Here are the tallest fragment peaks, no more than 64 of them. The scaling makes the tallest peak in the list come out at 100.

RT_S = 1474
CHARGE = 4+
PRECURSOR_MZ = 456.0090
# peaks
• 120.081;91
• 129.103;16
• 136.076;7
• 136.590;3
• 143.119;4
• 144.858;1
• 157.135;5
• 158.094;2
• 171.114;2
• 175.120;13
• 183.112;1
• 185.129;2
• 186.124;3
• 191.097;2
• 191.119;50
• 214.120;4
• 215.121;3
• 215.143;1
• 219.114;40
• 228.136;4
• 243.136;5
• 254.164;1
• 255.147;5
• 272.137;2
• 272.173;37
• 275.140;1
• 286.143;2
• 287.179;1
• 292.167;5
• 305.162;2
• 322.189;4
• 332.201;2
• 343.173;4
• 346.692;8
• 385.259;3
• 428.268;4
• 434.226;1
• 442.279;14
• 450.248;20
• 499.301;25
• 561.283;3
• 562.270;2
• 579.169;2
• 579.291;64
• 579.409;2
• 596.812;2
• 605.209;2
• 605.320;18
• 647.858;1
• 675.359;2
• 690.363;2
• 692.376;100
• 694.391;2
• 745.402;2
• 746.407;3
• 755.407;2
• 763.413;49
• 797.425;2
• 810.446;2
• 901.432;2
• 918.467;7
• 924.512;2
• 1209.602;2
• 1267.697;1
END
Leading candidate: YKYNKLNLGDIGGIPR
Confidence in the match: very high, 99%
Other contenders: none in contention
Chemical formula: C83H133N23O23
Calculated monoisotopic mass: 1819.9945 Da
Error: +6.8 ppm
Backbone bonds with an ion: 7 of 15
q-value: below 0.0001
Protein: Hydroxylamine reductase (hcp, A0A8S0W699)
Taxon: Acididesulfobacillus acetoxydans
Neutral mass: 1820.007 Da
Order not fixed by the main ion series: Y1-K2, Y3-D10
Interpreted peaks: 219.114 (b3-H2O²⁺) | 272.173 (y2) | 499.301 (y5) | 605.320 (b10²⁺) | 442.279 (y4) | 175.120 (y1) | 136.076 (imm Y) | 255.147 (y2-NH3) | 292.167 (b2) | 228.136 (internal-IGG) | 385.259 (y3) | 136.590 (y2²⁺) | 286.143 (internal-LGD) | 158.094 (y1-NH3) | 596.812 (b10-NH3²⁺) | 254.164 (y2-H2O) | 275.140 (b2-NH3)
Looks chimeric with: FAIEQFR (2+, m/z 455.75): 322.189 (y2) | 332.201 (b3) | 450.248 (y3) | 579.291 (y4) | 692.376 (y5) | 763.413 (y6)

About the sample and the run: The sample originates from Acididesulfobacillus acetoxydans. Sample details: strain: DSM 29876; material: cells; medium: anoxic basal medium with glycerol and yeast extract; time: mid-exponential phase; treatment: nitrate as electron acceptor (20 mM nitrate). Proteolysis was carried out with trypsin. MS instrument: Orbitrap Exploris 480 | fragmentation: HCD.